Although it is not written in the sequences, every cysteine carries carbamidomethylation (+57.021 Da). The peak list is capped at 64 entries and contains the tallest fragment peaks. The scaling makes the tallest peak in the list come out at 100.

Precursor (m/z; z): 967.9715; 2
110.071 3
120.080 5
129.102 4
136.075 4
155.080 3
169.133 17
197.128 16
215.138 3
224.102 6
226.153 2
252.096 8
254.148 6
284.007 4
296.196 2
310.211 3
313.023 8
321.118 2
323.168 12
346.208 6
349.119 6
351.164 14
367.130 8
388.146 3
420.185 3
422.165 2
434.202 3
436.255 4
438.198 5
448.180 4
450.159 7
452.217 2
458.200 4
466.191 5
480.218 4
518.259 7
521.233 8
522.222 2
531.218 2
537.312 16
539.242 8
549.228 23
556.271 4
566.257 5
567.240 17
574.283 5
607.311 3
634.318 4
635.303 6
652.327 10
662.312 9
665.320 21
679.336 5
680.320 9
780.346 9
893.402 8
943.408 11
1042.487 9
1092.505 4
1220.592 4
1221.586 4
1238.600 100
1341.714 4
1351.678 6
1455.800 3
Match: TDNGPVIPVVYDFGDAQK
Estimated confidence: 0.99
Modified residues: none | Elemental formula: C87H131N21O29 | Calculated mass: 1933.9422 Da | Error: -7.1 ppm | Intensity explained: 55% | Bonds covered: 9 of 17 | From protein: Intelectin-1 (ITLN1, Q8WWA0) | Location: 201-218 | Precursor neutral mass: 1933.928 Da
Fragment assignments:
110.071 3 = n/a
120.080 5 = imm F
129.102 4 = y1-H2O
136.075 4 = imm Y
155.080 3 = internal-GP
169.133 17 = internal-PV-CO
197.128 16 = internal-PV
215.138 3 = n/a
224.102 6 = n/a
226.153 2 = n/a
252.096 8 = n/a
254.148 6 = internal-GPV
284.007 4 = n/a
296.196 2 = internal-PVV
310.211 3 = internal-PVI
313.023 8 = n/a
321.118 2 = n/a
323.168 12 = n/a
346.208 6 = y3
349.119 6 = n/a
351.164 14 = n/a
367.130 8 = n/a
388.146 3 = b4
420.185 3 = n/a
422.165 2 = n/a
434.202 3 = n/a
436.255 4 = n/a
438.198 5 = n/a
448.180 4 = n/a
450.159 7 = n/a
452.217 2 = n/a
458.200 4 = n/a
466.191 5 = n/a
480.218 4 = n/a
518.259 7 = y5
521.233 8 = n/a
522.222 2 = n/a
531.218 2 = n/a
537.312 16 = n/a
539.242 8 = n/a
549.228 23 = n/a
556.271 4 = n/a
566.257 5 = b6-H2O
567.240 17 = b6-NH3
574.283 5 = internal-PVVYD
607.311 3 = n/a
634.318 4 = n/a
635.303 6 = n/a
652.327 10 = n/a
662.312 9 = n/a
665.320 21 = y6
679.336 5 = b7-H2O
680.320 9 = b7-NH3
780.346 9 = y7
893.402 8 = n/a
943.408 11 = y8
1042.487 9 = y9
1092.505 4 = n/a
1220.592 4 = y11-H2O
1221.586 4 = y11-NH3
1238.600 100 = y11
1341.714 4 = n/a
1351.678 6 = y12
1455.800 3 = n/a

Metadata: The biological source of the sample is Homo sapiens. Peptides were fragmented with HCD.